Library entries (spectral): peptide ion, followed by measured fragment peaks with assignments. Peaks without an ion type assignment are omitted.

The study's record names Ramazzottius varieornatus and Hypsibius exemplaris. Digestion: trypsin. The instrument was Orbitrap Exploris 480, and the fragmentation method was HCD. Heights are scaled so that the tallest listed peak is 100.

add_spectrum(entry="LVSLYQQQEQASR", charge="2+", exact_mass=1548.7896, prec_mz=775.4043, peakList=[(185.165,47,"a2"),(213.160,34,"b2"),(282.182,24,"b3-18"),(300.192,26,"b3"),(333.191,13,"y3"),(364.184,12,"internal SLY"),(395.266,15,"b4-18"),(590.295,18,"y5"),(718.339,17,"y6"),(846.405,49,"y7"),(974.462,80,"y8"),(1137.527,100,"y9"),(1337.660,75,"y11")])
Match confidence: very high, 99%

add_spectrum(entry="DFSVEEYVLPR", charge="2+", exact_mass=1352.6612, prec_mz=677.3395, peakList=[(235.108,81,"a2"),(263.104,61,"b2"),(272.171,43,"y2"),(332.124,53,"b3-18"),(484.334,27,"y4"),(647.389,28,"y5"),(776.424,39,"y6"),(905.473,100,"y7"),(1004.538,31,"y8"),(1091.565,50,"y9")])
Match confidence: very high, 99%

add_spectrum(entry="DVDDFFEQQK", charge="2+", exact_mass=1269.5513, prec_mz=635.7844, peakList=[(147.113,4,"y1"),(187.108,100,"a2"),(215.103,24,"b2"),(231.061,2,"internal DD"),(257.160,3,"y2-18"),(258.146,5,"y2-17"),(275.170,6,"y2"),(277.120,3,"internal FE"),(330.129,5,"b3"),(378.130,5,"internal DDF"),(385.221,5,"y3-18"),(386.205,6,"y3-17"),(403.231,5,"y3"),(410.171,2,"internal DFF"),(445.158,5,"b4"),(514.267,3,"y4-18"),(515.249,2,"y4-17"),(525.195,2,"internal DDFF"),(532.271,11,"y4"),(679.341,15,"y5"),(826.410,11,"y6"),(941.431,11,"y7"),(1038.450,3,"y8-18"),(1039.445,4,"y8-17"),(1056.461,33,"y8")])
Match confidence: very high, 99%

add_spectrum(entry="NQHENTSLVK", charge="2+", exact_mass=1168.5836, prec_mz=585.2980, peakList=[(129.102,45,"y1-18"),(130.086,54,"y1-17"),(147.113,100,"y1"),(226.082,41,"b2-17"),(243.111,29,"b2"),(246.182,50,"y2"),(249.098,8,"internal HE-18"),(267.108,8,"internal HE"),(359.267,6,"y3"),(362.158,9,"b3-18"),(363.145,9,"b3-17"),(380.169,27,"b3"),(397.168,11,"b7-18^2"),(464.249,90,"y8^2"),(509.214,21,"b4"),(519.279,8,"y9-18^2"),(519.772,24,"y9-17^2"),(576.290,6,"precursor-18^2"),(576.789,38,"precursor-17^2"),(577.287,38,"precursor-17^2 13C"),(623.254,7,"b5"),(661.387,28,"y6"),(790.434,46,"y7"),(793.332,26,"b7-18"),(811.336,15,"b7"),(906.405,37,"b8-18"),(924.422,24,"b8"),(927.489,75,"y8"),(1023.487,8,"b9"),(1024.495,10,"b9 13C")])
Match confidence: very high, 99%